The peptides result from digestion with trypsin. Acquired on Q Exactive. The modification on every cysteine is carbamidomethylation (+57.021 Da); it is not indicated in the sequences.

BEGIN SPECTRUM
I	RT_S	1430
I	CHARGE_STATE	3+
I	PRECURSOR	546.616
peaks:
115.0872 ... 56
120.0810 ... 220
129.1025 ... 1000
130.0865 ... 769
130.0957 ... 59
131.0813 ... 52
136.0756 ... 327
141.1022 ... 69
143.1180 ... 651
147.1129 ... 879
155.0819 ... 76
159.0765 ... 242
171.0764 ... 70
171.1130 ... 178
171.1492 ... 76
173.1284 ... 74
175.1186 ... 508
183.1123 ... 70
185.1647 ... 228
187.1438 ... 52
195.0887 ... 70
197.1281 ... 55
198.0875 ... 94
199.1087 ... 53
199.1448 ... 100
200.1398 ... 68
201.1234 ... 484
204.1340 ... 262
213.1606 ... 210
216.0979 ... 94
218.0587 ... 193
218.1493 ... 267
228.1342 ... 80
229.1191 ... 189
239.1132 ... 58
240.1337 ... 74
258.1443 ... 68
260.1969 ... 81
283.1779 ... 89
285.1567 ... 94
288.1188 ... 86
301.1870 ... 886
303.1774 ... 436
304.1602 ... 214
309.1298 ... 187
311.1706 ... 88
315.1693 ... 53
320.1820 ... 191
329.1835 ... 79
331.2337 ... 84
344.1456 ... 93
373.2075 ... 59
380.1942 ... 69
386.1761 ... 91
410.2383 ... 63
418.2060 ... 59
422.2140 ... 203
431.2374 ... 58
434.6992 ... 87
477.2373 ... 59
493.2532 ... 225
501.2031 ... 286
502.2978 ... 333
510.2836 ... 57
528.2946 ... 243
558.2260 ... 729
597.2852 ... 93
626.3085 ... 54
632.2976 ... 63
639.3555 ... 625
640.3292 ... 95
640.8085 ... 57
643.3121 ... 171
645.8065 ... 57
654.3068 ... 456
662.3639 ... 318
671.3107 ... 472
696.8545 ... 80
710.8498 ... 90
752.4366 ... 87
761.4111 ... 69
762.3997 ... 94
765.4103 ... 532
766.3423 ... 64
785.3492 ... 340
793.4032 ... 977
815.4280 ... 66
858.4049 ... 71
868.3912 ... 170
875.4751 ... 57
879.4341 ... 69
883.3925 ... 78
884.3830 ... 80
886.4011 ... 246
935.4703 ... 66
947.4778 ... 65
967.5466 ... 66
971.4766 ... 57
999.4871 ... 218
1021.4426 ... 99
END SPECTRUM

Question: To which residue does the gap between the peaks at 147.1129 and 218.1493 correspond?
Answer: Gap 71.0364: alanine (A), residue mass 71.0371.

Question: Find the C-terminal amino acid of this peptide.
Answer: Lysine, i.e. K.

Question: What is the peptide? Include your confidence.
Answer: RNDDGINTLHGNLAK, 99%

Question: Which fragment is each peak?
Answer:
  129.1025 y1-H2O+
  130.0865 y1-NH3+
  147.1129 y1+
  200.1398 y2-H2O+
  201.1234 y2-NH3+
  218.1493 y2+
  285.1567 internal-GIN
  309.1298 internal-HGN
  311.1706 internal-INT-H2O
  320.1820 y6++
  329.1835 internal-INT
  331.2337 y3+
  386.1761 b3+
  422.2140 internal-LHGN
  434.6992 b8-H2O++
  501.2031 b4+
  502.2978 y5+
  558.2260 b5+
  597.2852 b11++
  639.3555 y6+
  643.3121 a6+
  654.3068 b12++
  671.3107 b6+
  710.8498 b13++
  752.4366 y7+
  785.3492 b7+
  858.4049 a8+
  868.3912 b8-H2O+
  886.4011 b8+
  999.4871 b9+

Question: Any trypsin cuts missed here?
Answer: 1: after R1.